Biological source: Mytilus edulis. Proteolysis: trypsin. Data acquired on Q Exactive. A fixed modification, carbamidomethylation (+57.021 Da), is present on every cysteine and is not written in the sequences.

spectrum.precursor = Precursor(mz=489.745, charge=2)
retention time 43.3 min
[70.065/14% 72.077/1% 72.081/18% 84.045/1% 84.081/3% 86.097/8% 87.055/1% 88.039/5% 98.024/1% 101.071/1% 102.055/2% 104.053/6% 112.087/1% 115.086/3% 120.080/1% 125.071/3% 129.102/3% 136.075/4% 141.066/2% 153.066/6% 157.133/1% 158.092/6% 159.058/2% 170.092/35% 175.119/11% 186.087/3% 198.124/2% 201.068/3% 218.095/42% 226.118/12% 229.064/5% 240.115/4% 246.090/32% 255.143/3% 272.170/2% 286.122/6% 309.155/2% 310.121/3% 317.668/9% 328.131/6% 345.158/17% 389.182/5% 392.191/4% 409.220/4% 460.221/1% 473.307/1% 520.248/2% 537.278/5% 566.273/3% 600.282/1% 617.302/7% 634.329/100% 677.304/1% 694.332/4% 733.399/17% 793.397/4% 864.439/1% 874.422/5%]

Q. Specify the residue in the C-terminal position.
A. R, arginine.

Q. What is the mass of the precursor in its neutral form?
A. Using (m/z − 1.00728) × 2, the mass is 977.475 Da.

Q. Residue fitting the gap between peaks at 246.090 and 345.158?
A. With a residue mass of 99.068, valine (V) matches the gap of 99.068.

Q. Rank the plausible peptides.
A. NMVPQYAR - 99%

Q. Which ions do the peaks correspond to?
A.
m/z 70.065: P immonium
m/z 72.081: V immonium
m/z 84.045: Q-NH3 immonium
m/z 87.055: a1
m/z 101.071: Q immonium
m/z 104.053: M immonium
m/z 112.087: R-NH3 immonium
m/z 136.075: Y immonium
m/z 158.092: y1-NH3
m/z 175.119: y1
m/z 198.124: internal PQ-CO
m/z 218.095: a2
m/z 226.118: internal PQ
m/z 229.064: b2-NH3
m/z 246.090: b2
m/z 309.155: y5-NH3++
m/z 317.668: y5++
m/z 328.131: b3-NH3
m/z 345.158: b3
m/z 389.182: internal PQY
m/z 392.191: y3-NH3
m/z 409.220: y3
m/z 460.221: internal PQYA
m/z 520.248: y4-NH3
m/z 537.278: y4
m/z 617.302: y5-NH3
m/z 634.329: y5
m/z 733.399: y6
m/z 864.439: y7

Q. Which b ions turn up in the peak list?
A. b2 and b3.

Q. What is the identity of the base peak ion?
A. That's y5 at m/z 634.329, in other words the last 5 residues (PQYAR), charge 1+.

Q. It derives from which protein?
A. Sodium/potassium-transporting ATPase subunit alpha (MEDL_63208, A0A8S3V086), residues 173 to 180 (shared; other genes: 1).

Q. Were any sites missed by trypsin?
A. The peptide contains none.